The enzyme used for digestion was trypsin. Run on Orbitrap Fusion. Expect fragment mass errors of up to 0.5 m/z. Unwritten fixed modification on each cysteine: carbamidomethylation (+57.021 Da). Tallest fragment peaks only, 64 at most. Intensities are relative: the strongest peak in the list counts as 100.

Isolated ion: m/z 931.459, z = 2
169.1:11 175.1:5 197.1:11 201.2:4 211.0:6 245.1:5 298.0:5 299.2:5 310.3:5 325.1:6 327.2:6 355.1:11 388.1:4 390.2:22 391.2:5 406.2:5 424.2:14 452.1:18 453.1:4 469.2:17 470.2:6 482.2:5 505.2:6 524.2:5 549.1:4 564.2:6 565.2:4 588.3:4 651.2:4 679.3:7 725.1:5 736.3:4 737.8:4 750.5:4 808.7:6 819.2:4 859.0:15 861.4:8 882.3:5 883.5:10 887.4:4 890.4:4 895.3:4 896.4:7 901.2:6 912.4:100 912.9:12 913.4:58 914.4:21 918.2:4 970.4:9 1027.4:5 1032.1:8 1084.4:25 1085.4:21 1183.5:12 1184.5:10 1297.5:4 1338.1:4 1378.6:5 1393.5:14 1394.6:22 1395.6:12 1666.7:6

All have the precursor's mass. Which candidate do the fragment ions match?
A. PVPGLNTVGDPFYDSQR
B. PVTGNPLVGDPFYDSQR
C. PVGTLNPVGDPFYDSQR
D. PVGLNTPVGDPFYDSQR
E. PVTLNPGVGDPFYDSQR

Select B (PVTGNPLVGDPFYDSQR). Number of matched b and y ions: 9 for A, 13 for B, 11 for C, 9 for D and 10 for E.

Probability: 0.99
Fragment annotation:
* 175.1 = y1
* 390.2 = y3
* 505.2 = y4
* 912.4 = y7
* 1027.4 = y8
* 1084.4 = y9
* 1183.5 = y10
* 1393.5 = y12
* 197.1 = b2
* 298.0 = b3
* 355.1 = b4
* 469.2 = b5
* 679.3 = b7
* 651.2 = y5-NH3
* 895.3 = y7-NH3
* 452.1 = b5-NH3
* 549.1 = b6-NH3
* 169.1 = a2
* 327.2 = a4
* 391.2 = y3 M+1
* 453.1 = b5-NH3 M+1
* 470.2 = b5 M+1
* 1085.4 = y9 M+1
* 1184.5 = y10 M+1